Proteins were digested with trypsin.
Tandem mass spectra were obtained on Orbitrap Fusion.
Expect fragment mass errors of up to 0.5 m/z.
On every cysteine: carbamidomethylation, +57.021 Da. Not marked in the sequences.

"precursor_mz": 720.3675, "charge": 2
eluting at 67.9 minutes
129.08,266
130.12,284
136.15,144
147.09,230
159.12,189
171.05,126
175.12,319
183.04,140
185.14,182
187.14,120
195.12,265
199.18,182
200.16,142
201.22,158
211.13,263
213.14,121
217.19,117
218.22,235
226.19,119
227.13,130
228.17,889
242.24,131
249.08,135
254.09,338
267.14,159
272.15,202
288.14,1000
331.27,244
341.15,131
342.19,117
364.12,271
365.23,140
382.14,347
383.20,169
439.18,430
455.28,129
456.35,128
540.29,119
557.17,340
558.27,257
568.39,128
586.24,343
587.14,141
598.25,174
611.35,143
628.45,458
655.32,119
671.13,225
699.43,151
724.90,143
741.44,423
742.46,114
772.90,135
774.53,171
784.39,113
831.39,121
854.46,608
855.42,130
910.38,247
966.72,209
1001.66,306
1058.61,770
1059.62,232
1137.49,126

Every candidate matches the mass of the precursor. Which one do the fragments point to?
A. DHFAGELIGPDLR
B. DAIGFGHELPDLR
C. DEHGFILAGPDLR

C
Matched fragment ions of the b and y series: 4 for A, 4 for B and 13 for C.

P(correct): 99%
Assignments: 288.14 = y2, 1058.61 = y10, 854.46 = y8, 628.45 = y6, 439.18 = b4, 741.44 = y7, 382.14 = b3, 586.24 = b5, 557.17 = y5, 175.12 = y1, 1001.66 = y9, 364.12 = b3-H2O, 1059.62 = y10 isotope, 699.43 = b6, 611.35 = y6-NH3, 587.14 = b5 isotope, 227.13 = b2-H2O, 855.42 = y8 isotope, 540.29 = y5-NH3, 217.19 = a2, 742.46 = y7 isotope, 784.39 = a7